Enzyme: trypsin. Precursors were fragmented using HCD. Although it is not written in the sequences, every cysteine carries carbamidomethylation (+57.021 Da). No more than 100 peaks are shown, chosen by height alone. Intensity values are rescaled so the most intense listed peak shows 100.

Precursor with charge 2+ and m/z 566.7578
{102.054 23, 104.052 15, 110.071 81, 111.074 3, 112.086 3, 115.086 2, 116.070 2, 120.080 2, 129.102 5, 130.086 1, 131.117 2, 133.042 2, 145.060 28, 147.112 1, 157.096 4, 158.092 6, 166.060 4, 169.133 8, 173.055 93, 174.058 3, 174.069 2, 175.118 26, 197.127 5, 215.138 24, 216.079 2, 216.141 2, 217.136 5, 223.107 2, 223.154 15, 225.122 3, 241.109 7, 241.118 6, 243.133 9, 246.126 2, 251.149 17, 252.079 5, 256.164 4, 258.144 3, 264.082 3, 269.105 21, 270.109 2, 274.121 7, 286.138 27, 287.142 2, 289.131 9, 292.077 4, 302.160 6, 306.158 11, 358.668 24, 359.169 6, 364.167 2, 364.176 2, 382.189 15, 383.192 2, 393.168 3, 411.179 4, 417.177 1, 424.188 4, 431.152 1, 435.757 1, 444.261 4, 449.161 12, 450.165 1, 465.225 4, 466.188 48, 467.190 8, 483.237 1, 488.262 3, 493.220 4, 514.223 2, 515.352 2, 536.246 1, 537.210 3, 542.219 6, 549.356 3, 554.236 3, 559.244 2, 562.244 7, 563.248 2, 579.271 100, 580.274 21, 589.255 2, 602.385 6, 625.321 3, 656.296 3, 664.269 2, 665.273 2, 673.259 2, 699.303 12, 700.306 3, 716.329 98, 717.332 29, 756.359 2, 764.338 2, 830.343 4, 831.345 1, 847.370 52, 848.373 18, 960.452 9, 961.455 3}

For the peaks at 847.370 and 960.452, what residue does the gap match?
The distance between the peaks is 113.082, which fits the residue mass of leucine or isoleucine (L/I), 113.084.

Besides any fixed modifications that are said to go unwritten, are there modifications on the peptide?
Yes, record carbamylation on the N-terminus.

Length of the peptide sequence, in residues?
Residues: 8.

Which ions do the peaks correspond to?
102.05: Imm-E | 104.05: Imm-M | 110.07: Imm-H | 111.07: Imm-H 13C | 112.09: Imm-R-NH3 | 133.04: Imm-C(cam) | 145.06: a1 | 158.09: y1-NH3 | 173.06: b1 | 174.06: b1 13C | 175.12: y1 | 223.15: internal HL-CO | 241.11: internal MH-CO | 246.13: internal LC-CO | 251.15: internal HL | 258.14: a2 | 264.08: internal CM-CO | 269.11: internal MH | 270.11: internal MH 13C | 274.12: internal LC | 286.14: b2 | 287.14: b2 13C | 289.13: y2-NH3 | 292.08: internal CM | 306.16: y2 | 358.67: y5(2+) | 359.17: y5(2+) 13C | 382.19: internal LMH | 383.19: internal LMH 13C | 411.18: internal HLC | 417.18: b3 | 424.19: y6(2+) | 449.16: y3-NH3 | 450.17: y3-NH3 13C | 466.19: y3 | 467.19: y3 13C | 542.22: internal MHLC | 554.24: b4 | 562.24: y4-NH3 | 563.25: y4-NH3 13C | 579.27: y4 | 580.27: y4 13C | 699.30: y5-NH3 | 700.31: y5-NH3 13C | 716.33: y5 | 717.33: y5 13C | 830.34: y6-NH3 | 831.35: y6-NH3 13C | 847.37: y6 | 848.37: y6 13C | 960.45: y7 | 961.46: y7 13C

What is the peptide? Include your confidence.
[+43.0058]-ELMHLCMR, probability 99%

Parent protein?
Phosphatidylinositol 4,5-bisphosphate 3-kinase catalytic subunit delta isoform (PIK3CD, O00329), residues 713 to 720.

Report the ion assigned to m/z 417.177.
The peak at m/z 417.177 is assigned to b3, which represents the first 3 residues (ELM), charge 1+.

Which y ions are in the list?
y1, y2, y3, y4, y5, y6 and y7.